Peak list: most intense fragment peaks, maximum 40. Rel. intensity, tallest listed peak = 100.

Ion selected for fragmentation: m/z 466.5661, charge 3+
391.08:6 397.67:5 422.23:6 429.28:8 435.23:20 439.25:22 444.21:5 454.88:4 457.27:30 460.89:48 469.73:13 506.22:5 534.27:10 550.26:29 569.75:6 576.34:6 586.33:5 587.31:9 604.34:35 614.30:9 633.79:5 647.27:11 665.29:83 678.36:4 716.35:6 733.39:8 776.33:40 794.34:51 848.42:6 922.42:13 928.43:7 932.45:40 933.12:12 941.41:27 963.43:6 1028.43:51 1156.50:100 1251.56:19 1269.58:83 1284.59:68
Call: KLGASFEDDC[Carbamidomethyl]KK (0.99)
Chemical formula: C59H96N16O21S
Calculated monoisotopic mass: 1396.6657 Da
Error: +7.7 ppm
Share of listed intensity explained: 74%
Bonds covered: 9 of 11
Order taken from the database: G3-A4, C10-K11
Ion assignments:
- 435.23: y3
- 550.26: y4
- 665.29: y5
- 794.34: y6
- 397.67: y6²⁺
- 941.41: y7
- 1028.43: y8
- 1156.50: y10
- 1269.58: y11
- 457.27: b5
- 604.34: b6
- 733.39: b7
- 848.42: b8
- 963.43: b9
- 1251.56: b11
- 647.27: y5-H2O
- 776.33: y6-H2O
- 569.75: y10-H2O²⁺
- 586.33: b6-H2O
- 587.31: b6-NH3
- 429.28: a5
- 460.89: parent-NH3³⁺

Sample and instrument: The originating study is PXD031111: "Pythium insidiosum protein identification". The analysed material came from Pythium sp. PV So7. Digestion of the proteins employed trypsin. Spectrometer: Bruker Daltonics micrOTOF series.